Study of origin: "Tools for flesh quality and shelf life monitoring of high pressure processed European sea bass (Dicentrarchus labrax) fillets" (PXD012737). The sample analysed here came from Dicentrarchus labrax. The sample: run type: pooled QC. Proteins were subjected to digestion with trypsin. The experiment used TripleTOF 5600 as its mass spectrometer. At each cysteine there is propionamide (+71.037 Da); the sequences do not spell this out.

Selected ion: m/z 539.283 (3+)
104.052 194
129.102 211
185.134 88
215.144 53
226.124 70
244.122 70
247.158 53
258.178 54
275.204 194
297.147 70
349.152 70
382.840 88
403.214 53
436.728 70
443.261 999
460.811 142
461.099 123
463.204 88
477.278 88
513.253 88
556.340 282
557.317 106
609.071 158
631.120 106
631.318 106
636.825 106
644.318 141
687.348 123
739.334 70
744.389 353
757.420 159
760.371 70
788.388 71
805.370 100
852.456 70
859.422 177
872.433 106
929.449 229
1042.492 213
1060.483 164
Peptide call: LEKGESIDGMIPAQK
Confidence in the match: secure
Could also be: none
Molecular formula: C69H118N18O24S; Bonds covered: 7 of 14; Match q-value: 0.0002; Source protein: creatine kinase (ckmb, A0A8C4FDU7); Residues: 371-385
Fragment annotation:
104.052 194 M immonium
129.102 211 y1-18
185.134 88 unassigned
215.144 53 unassigned
226.124 70 unassigned
244.122 70 unassigned
247.158 53 unassigned
258.178 54 unassigned
275.204 194 unassigned
297.147 70 unassigned
349.152 70 unassigned
382.840 88 unassigned
403.214 53 unassigned
436.728 70 b8(2+)
443.261 999 y4
460.811 142 unassigned
461.099 123 unassigned
463.204 88 unassigned
477.278 88 unassigned
513.253 88 unassigned
556.340 282 y5
557.317 106 unassigned
609.071 158 unassigned
631.120 106 unassigned
631.318 106 unassigned
636.825 106 unassigned
644.318 141 b6
687.348 123 y13(2+)
739.334 70 unassigned
744.389 353 y7
757.420 159 b7
760.371 70 unassigned
788.388 71 unassigned
805.370 100 unassigned
852.456 70 unassigned
859.422 177 y8
872.433 106 b8
929.449 229 b9
1042.492 213 b10-18
1060.483 164 b10